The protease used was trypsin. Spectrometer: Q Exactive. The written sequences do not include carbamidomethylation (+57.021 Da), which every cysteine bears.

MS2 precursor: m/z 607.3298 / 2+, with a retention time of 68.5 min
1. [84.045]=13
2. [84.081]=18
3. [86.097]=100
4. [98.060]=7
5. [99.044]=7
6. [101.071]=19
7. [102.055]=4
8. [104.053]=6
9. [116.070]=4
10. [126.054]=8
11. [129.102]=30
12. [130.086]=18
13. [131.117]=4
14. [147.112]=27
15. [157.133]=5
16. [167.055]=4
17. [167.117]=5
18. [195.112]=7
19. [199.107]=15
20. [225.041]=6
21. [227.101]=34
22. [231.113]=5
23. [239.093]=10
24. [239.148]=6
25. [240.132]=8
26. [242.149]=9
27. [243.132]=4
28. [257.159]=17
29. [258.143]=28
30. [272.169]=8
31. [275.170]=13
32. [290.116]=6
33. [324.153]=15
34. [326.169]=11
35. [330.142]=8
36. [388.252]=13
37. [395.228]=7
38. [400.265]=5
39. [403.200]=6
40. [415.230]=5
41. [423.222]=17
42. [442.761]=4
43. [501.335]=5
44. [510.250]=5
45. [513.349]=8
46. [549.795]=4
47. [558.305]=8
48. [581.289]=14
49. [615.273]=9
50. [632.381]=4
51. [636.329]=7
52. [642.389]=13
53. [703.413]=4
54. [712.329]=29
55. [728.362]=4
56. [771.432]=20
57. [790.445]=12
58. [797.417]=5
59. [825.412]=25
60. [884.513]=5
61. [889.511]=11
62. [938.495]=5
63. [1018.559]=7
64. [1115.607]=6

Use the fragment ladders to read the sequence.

The neutral mass of the precursor (m/z 607.3298, 2+) is 1212.645 Da.

From a start of water plus a proton (19.018), the y ions read from the C-terminal end:
y1 116.070: +97.052 = P
y2 272.169: +156.099 = R
y3 400.265: +128.096 = K
y4 513.349: +113.084 = L/I
y5 642.389: +129.040 = E
y6 771.432: +129.043 = E
y7 884.513: +113.081 = L/I
Step from the last y ion to MH+: 329.14 = a gap that this step does not resolve

Sequence with mass gaps: [329.14]LEELKRP. Read L as L or I.

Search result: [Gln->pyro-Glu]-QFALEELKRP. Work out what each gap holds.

The gap of 329.14 is [Gln->pyro-Glu]-QFA, calculated 329.138.
Whole peptide: calculated 1212.650 Da, measured 1212.645.

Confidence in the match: 0.99
Labelled peaks:
a1: 84.045
immonium K-NH3: 84.081
immonium L/I: 86.097
y1-H2O: 98.060
immonium Q: 101.071
immonium E: 102.055
y1: 116.070
a2: 231.113
y2: 272.169
b3: 330.142
y3: 400.265
y7++: 442.761
y4: 513.349
b9++: 549.795
y5: 642.389
y6: 771.432
y7: 884.513